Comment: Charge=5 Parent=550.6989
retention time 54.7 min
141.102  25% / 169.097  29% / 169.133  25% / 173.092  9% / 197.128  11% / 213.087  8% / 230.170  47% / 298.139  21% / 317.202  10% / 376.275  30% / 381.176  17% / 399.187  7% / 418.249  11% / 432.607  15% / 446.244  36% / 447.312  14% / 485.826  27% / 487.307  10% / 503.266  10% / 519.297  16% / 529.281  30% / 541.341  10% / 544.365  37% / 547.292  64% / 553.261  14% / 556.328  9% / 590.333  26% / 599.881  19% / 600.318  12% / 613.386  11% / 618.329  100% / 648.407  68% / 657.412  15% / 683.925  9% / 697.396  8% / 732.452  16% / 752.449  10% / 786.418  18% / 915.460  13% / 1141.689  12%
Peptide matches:
1. [TMT6plex]-SETAPAETATPAPVEK[TMT6plex]S[Phospho]PAK[TMT6plex] - 0.99
Error: +0.9 ppm
Explained intensity: 86%
Bond coverage: 10 of 19
Protein: Histone H1.5 (H1-5, P16401)
Residues: 2-21
Order not fixed by the main ion series: P5-A6, T8-A12, P13-S17
Explained peaks: 618.329 = b(4) | 648.407 = y(8)-H3PO4(2+) | 547.292 = b(3) | 230.170 = cleaved tag | 544.365 = y(3) | 446.244 = b(2) | 529.281 = b(3)-H2O | 376.275 = y(1) | 169.097 = int(AP) | 485.826 = y(5)-H3PO4(2+) | 590.333 = y(6)-H2O(2+) | 169.133 = int(PV-CO) | 141.102 = int(AP-CO) | 298.139 = int(PAE) | 599.881 = y(7)-H3PO4(2+) | 786.418 = b(6) | 519.297 = a(3) | 732.452 = y(10)-H3PO4(2+) | 447.312 = y(2) | 915.460 = b(7) | 600.318 = b(4)-H2O | 613.386 = y(4)-H3PO4 | 418.249 = a(2) | 197.128 = int(PV) | 487.307 = int(EK[TMT6plex]) | 317.202 = b(1) | 683.925 = y(9)-H3PO4(2+) | 173.092 = int(TA) | 697.396 = y(8)(2+) | 399.187 = int(ETAP)

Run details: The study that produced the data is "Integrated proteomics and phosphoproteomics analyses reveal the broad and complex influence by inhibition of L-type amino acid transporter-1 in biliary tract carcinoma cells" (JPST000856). Sample species: Homo sapiens. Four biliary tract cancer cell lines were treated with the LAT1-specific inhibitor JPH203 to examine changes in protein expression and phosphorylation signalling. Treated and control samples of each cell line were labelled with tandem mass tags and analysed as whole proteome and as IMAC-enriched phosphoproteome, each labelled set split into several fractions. Sample details: strain: HuCCT1; material: biliary tract cancer cells; extract: IMAC phosphopeptide enrichment. Protease used: trypsin. The spectra were recorded on Q Exactive.